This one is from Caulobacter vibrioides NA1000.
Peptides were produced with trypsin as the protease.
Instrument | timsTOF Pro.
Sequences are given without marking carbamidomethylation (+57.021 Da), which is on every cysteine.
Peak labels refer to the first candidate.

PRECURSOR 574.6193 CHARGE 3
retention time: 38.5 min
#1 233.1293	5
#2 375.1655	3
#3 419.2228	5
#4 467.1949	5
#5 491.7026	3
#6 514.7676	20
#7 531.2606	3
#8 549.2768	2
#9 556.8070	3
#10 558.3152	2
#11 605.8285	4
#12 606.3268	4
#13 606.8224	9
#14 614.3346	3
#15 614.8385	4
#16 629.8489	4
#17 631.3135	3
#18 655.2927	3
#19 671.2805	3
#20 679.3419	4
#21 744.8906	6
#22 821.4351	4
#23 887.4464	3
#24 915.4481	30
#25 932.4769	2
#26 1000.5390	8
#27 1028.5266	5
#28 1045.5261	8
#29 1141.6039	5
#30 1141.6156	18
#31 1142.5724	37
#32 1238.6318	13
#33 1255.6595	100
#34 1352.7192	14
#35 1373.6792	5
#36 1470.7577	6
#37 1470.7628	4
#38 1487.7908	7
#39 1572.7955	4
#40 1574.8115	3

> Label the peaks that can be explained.
y4	467.1949
b6	631.3135
b8 +HF	915.4481
b9 +L	1028.5266
b9^2	514.7676
b10 +I	1141.6156
b11 +N	1255.6595
b12 +P	1352.7192
b14 +YG	1572.7955
b11-NH3	1238.6318
a8	887.4464
a9	1000.5390
int NPY	375.1655
int PGPEHH	655.2927

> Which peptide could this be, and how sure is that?
  IPGPEHHFLINPYGM [very high, 99%]

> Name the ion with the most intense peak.
m/z 1255.6595, ion b11, the first 11 residues (IPGPEHHFLIN), charge 1+.

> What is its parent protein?
Putative aldolase class 2 protein CC_1201 (CC_1201, Q9A8Z4), residues 50 to 64.

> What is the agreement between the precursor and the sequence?
The theoretical m/z is 574.6205, which gives an error of -2.0 ppm.